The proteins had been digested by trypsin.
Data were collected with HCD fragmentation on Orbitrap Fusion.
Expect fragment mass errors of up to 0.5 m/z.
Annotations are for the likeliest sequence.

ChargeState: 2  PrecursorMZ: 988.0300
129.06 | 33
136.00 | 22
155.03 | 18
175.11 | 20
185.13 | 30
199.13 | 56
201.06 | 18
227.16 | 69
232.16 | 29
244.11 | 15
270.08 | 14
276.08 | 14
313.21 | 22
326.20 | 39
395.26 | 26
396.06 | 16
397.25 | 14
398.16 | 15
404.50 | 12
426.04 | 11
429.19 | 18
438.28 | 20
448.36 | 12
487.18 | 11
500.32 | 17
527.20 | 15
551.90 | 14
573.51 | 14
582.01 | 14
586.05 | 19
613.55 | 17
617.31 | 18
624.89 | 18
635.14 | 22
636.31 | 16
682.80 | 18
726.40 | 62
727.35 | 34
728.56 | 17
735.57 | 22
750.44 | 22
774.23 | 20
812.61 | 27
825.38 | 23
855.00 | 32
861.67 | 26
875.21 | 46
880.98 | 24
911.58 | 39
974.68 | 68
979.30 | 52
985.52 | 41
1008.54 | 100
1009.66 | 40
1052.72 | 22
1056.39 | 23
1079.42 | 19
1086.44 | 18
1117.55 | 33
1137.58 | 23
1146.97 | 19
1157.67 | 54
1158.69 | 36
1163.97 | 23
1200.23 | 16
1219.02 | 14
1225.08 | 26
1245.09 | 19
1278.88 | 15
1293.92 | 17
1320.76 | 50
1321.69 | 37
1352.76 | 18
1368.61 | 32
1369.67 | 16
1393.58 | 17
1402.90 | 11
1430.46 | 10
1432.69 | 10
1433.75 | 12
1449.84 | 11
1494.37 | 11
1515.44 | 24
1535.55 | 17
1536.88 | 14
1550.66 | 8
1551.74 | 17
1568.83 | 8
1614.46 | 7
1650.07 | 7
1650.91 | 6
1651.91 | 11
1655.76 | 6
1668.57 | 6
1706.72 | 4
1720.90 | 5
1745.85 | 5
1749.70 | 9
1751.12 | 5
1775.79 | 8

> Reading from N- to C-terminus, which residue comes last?
K, lysine.

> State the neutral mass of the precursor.
Taking the proton mass 1.00728 off the m/z and then multiplying by 2 gives 1974.045 Da.

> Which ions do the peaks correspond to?
y3	395.26
y8	985.52
y10	1157.67
y11	1320.76
y14++	825.38
y15++	875.21
b2	227.16
b3	326.20
b5	527.20
b13++	726.40
y1-H2O	129.06
y2-H2O	276.08
b13-H2O	1433.75
a2	199.13
precursor-H2O++	979.30
imm(Y)	136.00
y10 M+1	1158.69
y11 M+1	1321.69

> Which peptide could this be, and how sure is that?
ILVNSQYTASVFKETFK
ID confidence: secure, 99%
Could also be: none close

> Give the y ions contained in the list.
y3, y8, y10, y11, y14 and y15.

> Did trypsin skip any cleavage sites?
Missed sites: 1, after K13.

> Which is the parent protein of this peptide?
Alpha-1,3/1,6-mannosyltransferase ALG2 (Alg2, Q9DBE8), residues 173 to 189.

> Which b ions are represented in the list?
b2, b3, b5 and b13.